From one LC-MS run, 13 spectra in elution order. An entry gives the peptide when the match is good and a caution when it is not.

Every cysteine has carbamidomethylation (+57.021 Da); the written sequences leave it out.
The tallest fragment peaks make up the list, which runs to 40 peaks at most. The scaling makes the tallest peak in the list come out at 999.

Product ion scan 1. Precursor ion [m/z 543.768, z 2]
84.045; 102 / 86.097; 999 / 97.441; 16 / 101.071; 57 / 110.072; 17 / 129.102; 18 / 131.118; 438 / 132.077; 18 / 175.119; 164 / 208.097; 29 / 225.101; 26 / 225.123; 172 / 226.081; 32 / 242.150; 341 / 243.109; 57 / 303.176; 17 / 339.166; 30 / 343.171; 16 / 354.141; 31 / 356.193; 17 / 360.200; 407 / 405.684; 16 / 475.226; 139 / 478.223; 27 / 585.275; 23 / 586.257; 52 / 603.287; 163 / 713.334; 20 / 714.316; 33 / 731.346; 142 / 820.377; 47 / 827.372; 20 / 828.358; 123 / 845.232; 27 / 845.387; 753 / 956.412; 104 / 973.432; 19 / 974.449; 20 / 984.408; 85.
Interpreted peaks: [(84.05, "immonium Q-NH3"), (86.10, "immonium L/I"), (101.07, "immonium Q"), (175.12, "y1"), (225.12, "b2-NH3"), (242.15, "b2"), (243.11, "QN internal"), (303.18, "y2"), (339.17, "b3-NH3"), (343.17, "y3-NH3"), (356.19, "b3"), (360.20, "y3"), (475.23, "y4"), (586.26, "y5-NH3"), (603.29, "y5"), (714.32, "y6-NH3"), (731.35, "y6"), (828.36, "y7-NH3"), (845.39, "y7"), (956.41, "y8-NH3")]
Best hit: LQNQQN[Deamidated]GQR [0.99]
Modified residues: deamidation on N6
Elemental formula: C42H71N17O17

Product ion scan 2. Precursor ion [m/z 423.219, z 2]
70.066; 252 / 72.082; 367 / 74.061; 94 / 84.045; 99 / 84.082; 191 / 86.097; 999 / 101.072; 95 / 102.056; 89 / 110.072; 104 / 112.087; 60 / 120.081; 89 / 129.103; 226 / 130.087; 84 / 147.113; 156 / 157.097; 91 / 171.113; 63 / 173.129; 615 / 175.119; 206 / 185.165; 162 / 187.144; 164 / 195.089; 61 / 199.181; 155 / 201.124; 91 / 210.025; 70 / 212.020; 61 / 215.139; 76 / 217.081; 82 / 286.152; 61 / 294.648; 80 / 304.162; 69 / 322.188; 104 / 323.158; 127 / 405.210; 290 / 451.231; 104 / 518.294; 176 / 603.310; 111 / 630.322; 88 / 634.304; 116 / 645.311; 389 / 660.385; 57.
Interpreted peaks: [(72.08, "immonium V"), (74.06, "a1"), (110.07, "immonium H"), (112.09, "immonium R-NH3"), (120.08, "immonium F"), (173.13, "a2"), (175.12, "y1"), (201.12, "b2"), (294.65, "y4²⁺"), (322.19, "y2"), (323.16, "y5²⁺"), (451.23, "y3"), (645.31, "y5")]
Best hit: TVGHQ[Deamidated]FR [0.99]
Modified residues: deamidation on Q5
Elemental formula: C37H56N12O11

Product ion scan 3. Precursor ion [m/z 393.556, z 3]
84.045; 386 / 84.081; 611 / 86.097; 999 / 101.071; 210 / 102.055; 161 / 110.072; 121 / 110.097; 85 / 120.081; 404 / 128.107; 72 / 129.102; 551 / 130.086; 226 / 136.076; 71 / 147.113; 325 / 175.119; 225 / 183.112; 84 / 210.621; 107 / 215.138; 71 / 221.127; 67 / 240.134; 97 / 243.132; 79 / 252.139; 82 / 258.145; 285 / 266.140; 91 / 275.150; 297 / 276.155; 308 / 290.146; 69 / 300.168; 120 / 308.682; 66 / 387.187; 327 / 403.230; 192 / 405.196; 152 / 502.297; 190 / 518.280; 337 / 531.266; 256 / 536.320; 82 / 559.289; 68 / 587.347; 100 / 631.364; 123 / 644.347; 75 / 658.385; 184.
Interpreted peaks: [(84.05, "immonium E-H2O"), (84.08, "immonium K-NH3"), (86.10, "immonium L/I"), (101.07, "immonium Q"), (102.06, "immonium E"), (110.07, "immonium H"), (129.10, "y1-H2O"), (130.09, "y1-NH3"), (147.11, "y1"), (210.62, "b3²⁺"), (215.14, "LE-CO internal"), (243.13, "LE internal"), (258.15, "y2-H2O"), (266.14, "b4-NH3²⁺"), (275.15, "b2-NH3"), (276.16, "y2"), (387.19, "y3-H2O"), (405.20, "y3"), (518.28, "y4"), (531.27, "b4-NH3"), (631.36, "y5"), (644.35, "b5-NH3")]
Best hit: [Delta:H(2)C(2)]-KHQQLLEEK [0.80]

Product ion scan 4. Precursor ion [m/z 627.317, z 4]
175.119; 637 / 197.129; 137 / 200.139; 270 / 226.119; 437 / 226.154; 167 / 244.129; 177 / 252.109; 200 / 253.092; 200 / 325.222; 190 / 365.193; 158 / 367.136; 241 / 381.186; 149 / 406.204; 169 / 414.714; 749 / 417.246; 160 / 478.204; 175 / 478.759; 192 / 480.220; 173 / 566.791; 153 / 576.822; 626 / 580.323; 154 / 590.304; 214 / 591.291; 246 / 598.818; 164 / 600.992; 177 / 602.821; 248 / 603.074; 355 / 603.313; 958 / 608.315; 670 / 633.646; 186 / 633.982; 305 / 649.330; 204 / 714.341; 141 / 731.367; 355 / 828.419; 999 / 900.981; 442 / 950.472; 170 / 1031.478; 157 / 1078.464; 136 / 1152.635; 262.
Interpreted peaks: [(175.12, "y1"), (197.13, "PV internal"), (226.12, "b2-H2O"), (226.15, "PK internal"), (244.13, "b2"), (252.11, "HN internal"), (253.09, "DH internal"), (325.22, "KPV internal"), (365.19, "HNI internal"), (367.14, "DHN internal"), (381.19, "b3"), (406.20, "y7-NH3²⁺"), (414.71, "y7²⁺"), (417.25, "y3"), (478.20, "b4-NH3"), (478.76, "y8²⁺"), (480.22, "DHNI internal"), (576.82, "y10²⁺"), (580.32, "a5"), (590.30, "b5-H2O"), (591.29, "b5-NH3"), (602.82, "precursor-H3PO4⁴⁺"), (603.07, "precursor-H3PO4⁴⁺ 13C"), (603.31, "y5"), (608.32, "b5"), (633.65, "y16³⁺"), (633.98, "y16³⁺ 13C"), (714.34, "y6-NH3"), (731.37, "y6"), (828.42, "y7"), (900.98, "y16-H3PO4²⁺"), (1152.64, "y10")]
Best hit: KDHNIPQES[Phospho]PKPVKPQGELER [0.95]
Modified residues: phosphorylation on S9
Elemental formula: C105H173N32O37P

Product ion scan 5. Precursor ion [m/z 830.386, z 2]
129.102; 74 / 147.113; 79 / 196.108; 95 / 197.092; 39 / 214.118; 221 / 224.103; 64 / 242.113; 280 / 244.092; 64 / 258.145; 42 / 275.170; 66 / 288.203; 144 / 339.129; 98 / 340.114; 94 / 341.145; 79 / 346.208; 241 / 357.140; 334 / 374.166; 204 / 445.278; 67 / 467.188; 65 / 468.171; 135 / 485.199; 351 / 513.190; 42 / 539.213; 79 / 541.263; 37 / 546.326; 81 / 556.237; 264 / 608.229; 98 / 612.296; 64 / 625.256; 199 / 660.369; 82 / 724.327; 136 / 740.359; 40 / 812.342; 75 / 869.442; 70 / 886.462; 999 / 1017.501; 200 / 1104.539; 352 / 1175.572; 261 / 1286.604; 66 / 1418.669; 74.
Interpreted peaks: [(129.10, "y1-H2O"), (147.11, "y1"), (214.12, "a2"), (224.10, "b2-H2O"), (242.11, "b2"), (244.09, "DQ internal"), (258.15, "y2-NH3"), (275.17, "y2"), (339.13, "b3-H2O"), (340.11, "b3-NH3"), (341.15, "PEN internal"), (346.21, "y3"), (357.14, "b3"), (445.28, "y4"), (467.19, "b4-H2O"), (468.17, "b4-NH3"), (485.20, "b4"), (539.21, "b5-NH3"), (541.26, "PENTV internal"), (546.33, "y5"), (556.24, "b5"), (612.30, "PENTVA internal"), (625.26, "b6-H2O"), (660.37, "y6"), (869.44, "y8-NH3"), (886.46, "y8"), (1017.50, "y9"), (1104.54, "y10"), (1175.57, "y11"), (1286.60, "y12-NH3"), (1418.67, "y13")]
Best hit: [Delta:H(2)C(2)]-NTDQASMPENTVAQK [0.80]

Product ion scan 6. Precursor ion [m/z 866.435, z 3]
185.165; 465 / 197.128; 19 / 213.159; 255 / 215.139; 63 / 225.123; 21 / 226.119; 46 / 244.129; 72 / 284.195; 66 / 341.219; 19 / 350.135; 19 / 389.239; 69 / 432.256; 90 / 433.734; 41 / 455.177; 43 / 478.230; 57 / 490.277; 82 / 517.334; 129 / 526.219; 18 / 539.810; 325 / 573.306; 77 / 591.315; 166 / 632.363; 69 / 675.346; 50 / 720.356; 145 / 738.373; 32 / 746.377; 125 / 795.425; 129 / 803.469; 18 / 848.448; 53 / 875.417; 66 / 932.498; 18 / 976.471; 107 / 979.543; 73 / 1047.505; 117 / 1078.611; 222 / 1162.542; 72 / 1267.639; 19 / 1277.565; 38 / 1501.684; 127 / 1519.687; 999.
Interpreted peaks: [(215.14, "a2"), (225.12, "b2-H2O"), (389.24, "y3"), (433.73, "y7²⁺"), (490.28, "y8²⁺"), (795.43, "y6"), (848.45, "y7-H2O"), (979.54, "y8")]
Best hit: ELELQISMRQEMELAMKM[Oxidation]LEK at M+1 [0.40]; ELELQISMRQEMELAM[Oxidation]KMLEK at M+1 [0.20]

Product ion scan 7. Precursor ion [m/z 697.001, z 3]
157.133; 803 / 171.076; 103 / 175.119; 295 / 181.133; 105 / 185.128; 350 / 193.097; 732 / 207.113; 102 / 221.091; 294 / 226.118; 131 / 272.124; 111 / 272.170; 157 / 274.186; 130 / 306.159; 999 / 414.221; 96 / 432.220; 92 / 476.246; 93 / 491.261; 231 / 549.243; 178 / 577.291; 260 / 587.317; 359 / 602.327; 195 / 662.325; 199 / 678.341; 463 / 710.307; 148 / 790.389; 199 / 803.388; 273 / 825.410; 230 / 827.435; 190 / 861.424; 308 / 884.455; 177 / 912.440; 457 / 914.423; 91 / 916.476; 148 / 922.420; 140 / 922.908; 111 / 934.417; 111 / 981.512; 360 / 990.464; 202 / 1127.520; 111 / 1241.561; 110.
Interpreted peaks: [(175.12, "y1"), (193.10, "a2"), (221.09, "b2"), (274.19, "y2"), (577.29, "b5"), (587.32, "y5"), (803.39, "y7"), (916.48, "y8")]
Best hit: GYLN[Deamidated]KDTHDQLSEPSEVR [0.50]; GYLNKDTHDQ[Deamidated]LSEPSEVR [0.25]; GYLNKDTHDQLSEPSEVR at M+1 [0.10]

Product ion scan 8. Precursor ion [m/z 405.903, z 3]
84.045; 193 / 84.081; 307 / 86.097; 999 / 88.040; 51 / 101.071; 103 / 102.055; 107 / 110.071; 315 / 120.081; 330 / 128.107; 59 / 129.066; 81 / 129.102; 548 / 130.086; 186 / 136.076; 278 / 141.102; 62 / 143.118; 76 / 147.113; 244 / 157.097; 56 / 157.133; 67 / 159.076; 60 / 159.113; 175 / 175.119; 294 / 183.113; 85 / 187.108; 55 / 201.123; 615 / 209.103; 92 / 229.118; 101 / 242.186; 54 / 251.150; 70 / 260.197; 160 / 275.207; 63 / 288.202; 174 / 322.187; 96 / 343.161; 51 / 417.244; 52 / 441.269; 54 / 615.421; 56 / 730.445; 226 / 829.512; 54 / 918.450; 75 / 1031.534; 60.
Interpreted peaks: [(84.08, "immonium K-NH3"), (86.10, "immonium L/I"), (88.04, "a1"), (129.10, "y1-H2O"), (130.09, "y1-NH3"), (147.11, "y1"), (201.12, "a2"), (229.12, "b2"), (275.21, "y2"), (343.16, "N[Deamidated]NL internal"), (615.42, "y5"), (730.45, "y6"), (829.51, "y7")]
Best hit: DLASVN[Deamidated]NLLKK [0.95]; DLASVNN[Deamidated]LLKK [0.05]
Modified residues: deamidation on N6
Elemental formula: C53H94N14O18

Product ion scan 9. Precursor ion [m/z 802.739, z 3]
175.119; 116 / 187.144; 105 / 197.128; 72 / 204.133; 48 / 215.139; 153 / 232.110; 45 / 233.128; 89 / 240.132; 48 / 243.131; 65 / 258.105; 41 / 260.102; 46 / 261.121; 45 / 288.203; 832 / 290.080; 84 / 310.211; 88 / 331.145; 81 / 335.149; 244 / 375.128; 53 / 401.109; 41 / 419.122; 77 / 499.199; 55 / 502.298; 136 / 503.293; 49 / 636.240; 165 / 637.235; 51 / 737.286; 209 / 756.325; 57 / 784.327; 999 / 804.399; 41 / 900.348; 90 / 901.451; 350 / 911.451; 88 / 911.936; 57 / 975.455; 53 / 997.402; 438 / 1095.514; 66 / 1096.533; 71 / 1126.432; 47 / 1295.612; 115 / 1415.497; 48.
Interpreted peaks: [(175.12, "y1"), (187.14, "a2"), (197.13, "b2-H2O"), (215.14, "b2"), (310.21, "b3-H2O"), (804.40, "y8"), (901.45, "y9"), (911.45, "y18²⁺"), (975.46, "y19²⁺"), (1095.51, "y11"), (1096.53, "y21²⁺"), (1295.61, "y13")]
Best hit: LTLEQGQQ[Deamidated]LVAEGHPGANQASTR [0.40]; LTLEQGQ[Deamidated]QLVAEGHPGANQASTR [0.40]; LTLEQ[Deamidated]GQQLVAEGHPGANQASTR [0.05]

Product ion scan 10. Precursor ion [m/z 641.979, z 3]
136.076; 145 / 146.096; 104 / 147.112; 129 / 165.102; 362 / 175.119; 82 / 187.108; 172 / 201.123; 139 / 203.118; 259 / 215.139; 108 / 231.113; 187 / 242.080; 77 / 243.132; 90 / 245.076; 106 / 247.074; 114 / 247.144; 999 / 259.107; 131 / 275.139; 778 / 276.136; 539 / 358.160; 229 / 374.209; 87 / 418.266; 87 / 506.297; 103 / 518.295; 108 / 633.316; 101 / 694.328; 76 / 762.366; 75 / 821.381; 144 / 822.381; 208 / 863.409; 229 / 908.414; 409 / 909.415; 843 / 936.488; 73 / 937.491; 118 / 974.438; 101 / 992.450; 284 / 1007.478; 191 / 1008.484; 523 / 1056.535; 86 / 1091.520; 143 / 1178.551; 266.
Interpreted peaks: [(147.11, "y1"), (259.11, "b2-NH3"), (276.14, "b2"), (358.16, "IQ[Deamidated]D internal"), (518.30, "y4"), (633.32, "y5"), (762.37, "y6"), (863.41, "y7"), (974.44, "y8-H2O"), (992.45, "y8"), (1091.52, "y9"), (1178.55, "y10")]
Best hit: FQIQ[Deamidated]DISVETEDNKEK [0.70]; FQIQDISVETEDNKEK at M+1 [0.25]

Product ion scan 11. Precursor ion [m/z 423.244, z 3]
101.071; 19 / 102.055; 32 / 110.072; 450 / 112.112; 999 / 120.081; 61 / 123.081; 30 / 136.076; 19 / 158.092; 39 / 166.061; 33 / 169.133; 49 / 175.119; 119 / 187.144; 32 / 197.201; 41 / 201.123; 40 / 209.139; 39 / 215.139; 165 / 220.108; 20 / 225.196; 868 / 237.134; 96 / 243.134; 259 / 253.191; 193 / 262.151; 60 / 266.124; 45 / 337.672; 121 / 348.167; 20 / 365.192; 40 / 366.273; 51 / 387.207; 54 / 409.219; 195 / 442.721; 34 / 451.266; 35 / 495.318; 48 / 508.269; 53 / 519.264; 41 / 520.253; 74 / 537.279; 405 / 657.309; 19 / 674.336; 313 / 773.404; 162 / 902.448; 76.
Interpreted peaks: [(101.07, "immonium Q"), (102.06, "immonium E"), (110.07, "immonium H"), (112.11, "a1"), (120.08, "immonium F"), (158.09, "y1-NH3"), (175.12, "y1"), (209.14, "VH-CO internal"), (215.14, "LE-CO internal"), (225.20, "a2"), (237.13, "VH internal"), (243.13, "LE internal"), (253.19, "b2"), (262.15, "y2"), (266.12, "HQ internal"), (337.67, "y5²⁺"), (365.19, "VHQ internal"), (366.27, "b3"), (387.21, "y6²⁺"), (409.22, "y3"), (442.72, "y7-H2O²⁺"), (495.32, "b4"), (508.27, "y8²⁺"), (519.26, "y4-H2O"), (520.25, "y4-NH3"), (537.28, "y4"), (657.31, "y5-NH3"), (674.34, "y5"), (773.40, "y6"), (902.45, "y7")]
Best hit: [Delta:H(2)C(2)]-LILEVHQFSR [0.85]
Modified residues: an acetaldehyde adduct on the N-terminus

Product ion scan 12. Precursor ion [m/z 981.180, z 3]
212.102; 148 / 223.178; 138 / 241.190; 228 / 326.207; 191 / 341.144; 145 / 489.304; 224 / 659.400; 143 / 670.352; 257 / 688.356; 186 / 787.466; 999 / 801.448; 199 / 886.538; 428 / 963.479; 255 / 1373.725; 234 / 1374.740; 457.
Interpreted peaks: [(212.10, "PN internal"), (241.19, "a2"), (326.21, "b3"), (341.14, "NPE internal"), (489.30, "y4"), (659.40, "y6"), (670.35, "b7-H2O"), (688.36, "b7"), (787.47, "y8"), (801.45, "b8"), (886.54, "y9"), (1373.73, "y13")]
Best hit: [Acetyl]-LLGFGSALLDNVDPNPENFVGAGIIQTK [0.40]

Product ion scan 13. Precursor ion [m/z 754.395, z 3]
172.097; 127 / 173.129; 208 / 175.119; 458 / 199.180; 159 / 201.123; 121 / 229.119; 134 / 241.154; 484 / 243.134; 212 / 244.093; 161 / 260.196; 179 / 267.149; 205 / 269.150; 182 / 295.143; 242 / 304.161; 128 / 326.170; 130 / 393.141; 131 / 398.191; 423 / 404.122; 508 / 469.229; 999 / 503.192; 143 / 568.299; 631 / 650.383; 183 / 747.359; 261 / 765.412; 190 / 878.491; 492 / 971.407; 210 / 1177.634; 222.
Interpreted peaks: [(173.13, "LS-CO internal"), (201.12, "LS internal"), (229.12, "LD internal"), (241.15, "a2"), (243.13, "LE internal"), (244.09, "QD internal"), (260.20, "y2"), (269.15, "b2"), (393.14, "DNY internal"), (398.19, "b3"), (404.12, "CQD internal"), (469.23, "b4"), (503.19, "VCQD internal"), (568.30, "b5"), (650.38, "y5"), (765.41, "y6"), (878.49, "y7"), (971.41, "b8")]
Best hit: [Delta:H(2)C(2)]-ELEAVCQDVLSLLDNYLIK [0.90]
Modified residues: an acetaldehyde adduct on the N-terminus

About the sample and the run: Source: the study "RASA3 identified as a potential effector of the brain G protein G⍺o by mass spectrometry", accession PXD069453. Taxon: Mus musculus. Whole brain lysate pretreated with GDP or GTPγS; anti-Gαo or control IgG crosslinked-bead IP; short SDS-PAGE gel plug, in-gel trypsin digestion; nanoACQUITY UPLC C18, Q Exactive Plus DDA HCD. Sample conditions: material: whole brain lysate immunoprecipitate; treatment: anti-Gαo IP, GDP; dose: 100 µM nucleotide; extract: gel plug in-gel tryptic digest. The protease used was trypsin. The instrument was Q Exactive Plus.